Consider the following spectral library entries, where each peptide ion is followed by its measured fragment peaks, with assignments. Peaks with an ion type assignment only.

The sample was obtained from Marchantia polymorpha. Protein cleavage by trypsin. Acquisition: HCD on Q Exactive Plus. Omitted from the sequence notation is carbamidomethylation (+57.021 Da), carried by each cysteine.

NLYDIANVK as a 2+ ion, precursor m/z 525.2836
129.102 146 y1-18
130.086 78 y1-17
136.075 255 Y immonium
147.112 140 y1
200.139 999 a2
201.123 81 internal-DI-28
228.134 206 b2
229.117 58 internal-DI
360.223 69 y3
391.197 76 b3
431.261 146 y4
544.343 147 y5
659.373 227 y6
822.435 489 y7
Confidence in the match: 99%

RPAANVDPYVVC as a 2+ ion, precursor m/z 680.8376
133.043 92 C(cam) immonium
136.075 128 Y immonium
179.048 999 y1
233.128 55 internal-PY-28
261.123 57 internal-PY
278.116 746 y2
360.191 46 internal-PYV
362.689 94 b7^2
377.184 33 y3
411.216 355 b8^2
492.747 83 b9^2
542.280 65 b10^2
581.351 31 a6
609.346 39 b6
637.302 24 y5
706.361 26 b7-18
724.372 663 b7
821.428 102 b8
956.492 60 a9
984.487 483 b9
1055.559 261 a10
1083.555 493 b10
1154.629 112 a11
1182.622 166 b11
Confidence in the match: 99%

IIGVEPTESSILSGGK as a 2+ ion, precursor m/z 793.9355
102.055 52 E immonium
129.102 151 y1-18
157.097 148 internal-GV
199.180 654 a2
227.175 378 b2
229.117 49 internal-VE
261.156 75 y3
270.180 71 internal-IGV
284.196 425 b3
286.139 112 internal-GVE
348.187 85 y4
355.269 237 a4
383.263 119 b4
399.223 230 internal-IGVE
461.271 115 y5
484.311 97 a5
512.308 90 b5
538.284 282 y11^2
661.385 54 y7
728.382 46 y15-18^2
748.419 111 y8
877.454 51 y9
978.508 66 y10
1057.543 48 y11-18
1075.560 999 y11
1186.596 97 y12-18
1204.601 381 y12
1360.691 424 y14
Confidence in the match: 99%

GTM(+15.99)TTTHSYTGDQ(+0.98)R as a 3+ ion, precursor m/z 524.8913
110.071 328 H immonium
131.081 394 a2
136.075 88 Y immonium
141.065 87 b2-18
159.076 299 b2
175.119 399 y1
304.161 999 y2
476.210 155 y4
482.707 178 y8^2
533.232 149 y9^2
577.256 264 y5
583.755 136 y10^2
625.275 117 y11-18^2
634.280 270 y11^2
675.797 155 y12-64^2
698.790 85 y12-18^2
707.797 226 y12^2
740.317 217 y6
827.350 447 y7
964.405 183 y8
1065.451 85 y9
Confidence in the match: 99%

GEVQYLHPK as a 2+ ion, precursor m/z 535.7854
101.071 163 Q immonium
110.071 325 H immonium
129.102 736 y1-18
130.086 122 y1-17
136.076 174 Y immonium
147.113 194 y1
159.076 524 a2
187.071 999 b2
226.154 165 y2-18
228.134 328 internal-VQ
235.119 130 internal-HP
244.165 816 y2
286.139 225 b3
381.224 379 y3
384.706 173 y6-17^2
414.211 356 internal-YLH
442.753 152 y7^2
494.307 195 y4
542.273 135 internal-QYLH
657.371 730 y5
768.404 317 y6-17
785.429 584 y6
884.498 321 y7
Confidence in the match: 99%

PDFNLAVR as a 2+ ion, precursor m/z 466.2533
120.081 180 F immonium
143.118 386 internal-AV-28
171.113 173 internal-AV
175.119 276 y1
185.092 393 a2
213.087 594 b2
345.224 285 y3
360.155 66 b3
458.307 294 y4
474.202 55 b4
555.323 53 y5-17
572.350 357 y5
719.419 878 y6
834.445 999 y7
Confidence in the match: 99%